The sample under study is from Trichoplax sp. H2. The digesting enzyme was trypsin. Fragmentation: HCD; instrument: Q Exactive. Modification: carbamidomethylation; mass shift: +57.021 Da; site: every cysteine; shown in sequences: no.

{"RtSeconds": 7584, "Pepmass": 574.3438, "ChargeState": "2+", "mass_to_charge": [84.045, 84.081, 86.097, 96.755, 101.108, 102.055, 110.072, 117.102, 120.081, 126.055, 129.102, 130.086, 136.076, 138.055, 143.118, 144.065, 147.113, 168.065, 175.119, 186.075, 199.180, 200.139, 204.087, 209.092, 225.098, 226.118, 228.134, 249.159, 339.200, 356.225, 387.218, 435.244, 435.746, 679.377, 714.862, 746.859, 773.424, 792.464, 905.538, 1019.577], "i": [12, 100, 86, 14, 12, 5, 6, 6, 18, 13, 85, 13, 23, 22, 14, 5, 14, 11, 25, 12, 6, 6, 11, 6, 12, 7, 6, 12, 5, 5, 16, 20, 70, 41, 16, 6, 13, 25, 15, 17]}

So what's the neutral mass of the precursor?
1146.673 Da, the result of (m/z minus 1.00728) times 2.

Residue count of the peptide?
It has 9 residues.

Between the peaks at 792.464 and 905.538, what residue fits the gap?
Gap: 113.074 | Match: leucine or isoleucine (L/I) | Residue mass: 113.084

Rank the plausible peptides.
KNLILVYER [almost certain]

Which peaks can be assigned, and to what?
y1 at 175.119, y5 at 679.377, y6 at 792.464, y7 at 905.538, y8 at 1019.577, b3 at 356.225, b2-NH3 at 226.118, b3-NH3 at 339.200, a1 at 101.108, imm. E-H2O at 84.045, imm. K-NH3 at 84.081, imm. L/I at 86.097, imm. E at 102.055, imm. Y at 136.076

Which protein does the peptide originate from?
Plectin/eS10 N-terminal domain-containing protein (TRIADDRAFT_36386, B3S5Q3, Trichoplax adhaerens), residues 6 to 14.

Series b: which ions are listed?
b3.

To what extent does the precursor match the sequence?
Expected m/z 574.3453; deviation -2.7 ppm.